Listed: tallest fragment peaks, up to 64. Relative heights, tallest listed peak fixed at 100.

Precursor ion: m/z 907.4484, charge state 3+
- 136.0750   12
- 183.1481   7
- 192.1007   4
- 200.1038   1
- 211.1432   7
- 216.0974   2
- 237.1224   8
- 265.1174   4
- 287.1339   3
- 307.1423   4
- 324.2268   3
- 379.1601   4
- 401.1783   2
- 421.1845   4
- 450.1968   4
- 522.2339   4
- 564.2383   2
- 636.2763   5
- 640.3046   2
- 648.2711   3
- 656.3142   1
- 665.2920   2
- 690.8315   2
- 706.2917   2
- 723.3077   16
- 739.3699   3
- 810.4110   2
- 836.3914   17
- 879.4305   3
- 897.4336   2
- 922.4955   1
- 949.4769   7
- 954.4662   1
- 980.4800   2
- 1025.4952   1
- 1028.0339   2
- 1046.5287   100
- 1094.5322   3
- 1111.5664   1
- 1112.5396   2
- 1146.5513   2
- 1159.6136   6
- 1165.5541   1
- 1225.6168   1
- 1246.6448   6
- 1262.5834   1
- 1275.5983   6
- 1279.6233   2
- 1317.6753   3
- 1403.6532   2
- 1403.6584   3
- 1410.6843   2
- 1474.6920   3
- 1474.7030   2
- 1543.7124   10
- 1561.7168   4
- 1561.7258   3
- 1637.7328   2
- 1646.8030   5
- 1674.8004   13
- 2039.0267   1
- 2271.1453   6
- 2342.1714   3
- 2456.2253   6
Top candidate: YTNANTPDRLQ(+0.98)QASLPLLSNTNC(+57.02)K - highly likely
Modifications: deamidation on Q11 and carbamidomethylation on C23
Formula: C114H186N34O41S
Theoretical neutral mass: 2719.3235 Da
Error: -0.1 ppm
Cleavages seen: 19 of 23
Neutral mass: 2719.323 Da
Order not shown by the fragments: Y1-T2, P7-D8, R9-L10, C23-K24
Identified fragments:
immonium Y 136.08
internal LP-CO 183.15
internal QA 200.10
internal LP 211.14
internal TN 216.10
a_2 237.12
b_2 265.12
internal TNA 287.13
y_2 307.14
internal LPL 324.23
b_3 379.16
internal TNAN 401.18
y_3 421.18
b_4 450.20
y_4 522.23
b_5 564.24
y_5 636.28
b_6 665.29
y_6 723.31
internal PDRLQ(+0.98)Q 739.37
y_7 836.39
y_16++ 922.50
y_8 949.48
y_9 1046.53
b_10 1146.55
y_10 1159.61
y_11 1246.64
b_11 1275.60
y_12 1317.68
b_12 1403.65
b_13 1474.69
b_14-H2O 1543.71
b_14 1561.73
a_15 1646.80
b_15 1674.80
y_18-NH3 2039.03
y_20 2271.15
y_21 2342.17
y_22 2456.23

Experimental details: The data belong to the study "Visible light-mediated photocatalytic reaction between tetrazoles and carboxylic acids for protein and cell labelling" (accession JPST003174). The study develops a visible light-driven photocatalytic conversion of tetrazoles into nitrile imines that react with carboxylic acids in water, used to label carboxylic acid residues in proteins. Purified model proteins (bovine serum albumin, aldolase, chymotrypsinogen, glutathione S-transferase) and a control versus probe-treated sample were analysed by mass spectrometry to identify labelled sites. The peptides come from proteins digested with trypsin. Precursors were fragmented using HCD.